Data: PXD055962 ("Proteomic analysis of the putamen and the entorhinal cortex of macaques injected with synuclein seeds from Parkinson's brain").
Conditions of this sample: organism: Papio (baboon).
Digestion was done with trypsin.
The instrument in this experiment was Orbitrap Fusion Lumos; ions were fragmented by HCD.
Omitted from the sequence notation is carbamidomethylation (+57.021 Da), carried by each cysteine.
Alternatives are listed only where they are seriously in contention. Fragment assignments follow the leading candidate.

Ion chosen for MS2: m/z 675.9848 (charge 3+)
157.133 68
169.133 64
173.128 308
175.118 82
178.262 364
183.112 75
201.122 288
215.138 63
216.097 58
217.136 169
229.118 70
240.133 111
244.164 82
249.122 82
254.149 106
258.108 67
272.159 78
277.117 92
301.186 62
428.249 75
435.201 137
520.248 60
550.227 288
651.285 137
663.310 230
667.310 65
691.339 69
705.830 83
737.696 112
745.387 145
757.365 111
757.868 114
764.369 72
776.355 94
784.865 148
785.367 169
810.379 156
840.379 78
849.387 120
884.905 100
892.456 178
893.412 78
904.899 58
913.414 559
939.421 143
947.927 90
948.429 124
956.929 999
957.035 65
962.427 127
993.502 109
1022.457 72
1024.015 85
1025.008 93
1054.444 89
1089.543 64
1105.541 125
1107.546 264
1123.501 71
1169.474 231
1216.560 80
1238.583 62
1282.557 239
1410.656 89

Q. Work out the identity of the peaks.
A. 175.118 [y1 +R], 435.201 [y3 +ME], 550.227 [y4 +D], 663.310 [y5 +L], 810.379 [y6 +F], 939.421 [y7 +E], 1054.444 [y8 +D], 1169.474 [y9 +D], 1282.557 [y10 +L], 1410.656 [y11 +K], 705.830 [y11(2+)], 784.865 [y13(2+) +GT], 849.387 [y14(2+) +E], 884.905 [y15(2+) +A], 913.414 [y16(2+) +G], 956.929 [y17(2+) +S], 201.122 [b2 +IS], 1216.560 [b12], 776.355 [y13-NH3(2+)], 840.379 [y14-H2O(2+)], 904.899 [y16-NH3(2+)], 947.927 [y17-H2O(2+)], 183.112 [b2-H2O], 240.133 [b3-H2O], 173.128 [a2], 216.097 [SGA internal], 229.118 [LD internal], 249.122 [EF-CO internal], 258.108 [GAE internal], 277.117 [EF internal], 785.367 [y13(2+) M+1], 948.429 [y17-H2O(2+) M+1]

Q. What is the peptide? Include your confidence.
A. ISGAEGTKLDDEFLDMER
Confidence: 99%
Other candidates: nothing close
Further peaks fit a co-eluting peptide: IMNTFSVMPSPK [z=2] - 244.164 [y2], 428.249 [y4], 745.387 [y7], 892.456 [y8], 993.502 [y9], 1107.546 [y10], 1238.583 [y11]